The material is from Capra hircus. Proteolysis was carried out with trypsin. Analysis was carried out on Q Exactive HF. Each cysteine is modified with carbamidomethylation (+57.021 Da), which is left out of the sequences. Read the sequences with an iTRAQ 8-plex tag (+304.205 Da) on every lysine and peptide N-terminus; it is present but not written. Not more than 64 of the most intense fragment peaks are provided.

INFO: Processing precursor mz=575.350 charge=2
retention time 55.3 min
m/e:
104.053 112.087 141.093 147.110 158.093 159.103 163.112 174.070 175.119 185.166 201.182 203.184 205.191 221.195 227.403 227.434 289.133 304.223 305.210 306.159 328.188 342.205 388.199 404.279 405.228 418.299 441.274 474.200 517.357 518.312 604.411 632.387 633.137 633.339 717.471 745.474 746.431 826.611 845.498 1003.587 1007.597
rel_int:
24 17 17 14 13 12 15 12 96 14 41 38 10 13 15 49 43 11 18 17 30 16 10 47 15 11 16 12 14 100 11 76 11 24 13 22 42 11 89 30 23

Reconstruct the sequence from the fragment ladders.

For precursor m/z 575.350 and charge 2+: neutral mass 1148.685 Da.

From a start of water plus a proton (19.018), the y ions read from the C-terminal end:
y1 175.119: +156.101 = R
y2 306.159: +131.040 = M
y3 405.228: +99.069 = V
y4 518.312: +113.084 = L/I
y5 633.339: +115.027 = D
y6 746.431: +113.092 = L/I
Step from the final y ion to the whole peptide (MH+): 403.26 = V with the terminal +304.21

From the N-terminus, the b series, with one proton (1.007) as its origin:
b1 404.279: +403.272 = V with the terminal +304.21
b3 632.387: +228.108 = possibly D + L/I, or E + V, or M + P (order not shown)
b4 745.474: +113.087 = L/I
MH+ less water exceeds the last b ion by 386.21, corresponding to a gap that this step does not resolve

VLDLVMR is the matched peptide, and its calculated mass is 1148.689 Da. The masses do not tell L from I, so that choice is not read from the ladders.

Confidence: near certain, 99%
Marked peaks:
y4 518.312
y1 175.119
b3 632.387
b1 404.279
y2-NH3 289.133
y6 746.431
internal-DLV 328.188
Imm-M 104.053
y5 633.339
b4 745.474
whole tag 305.210
y2 306.159
Imm-R-NH3 112.087
internal-LDLV 441.274
y3 405.228
y1-NH3 158.093
y3-NH3 388.199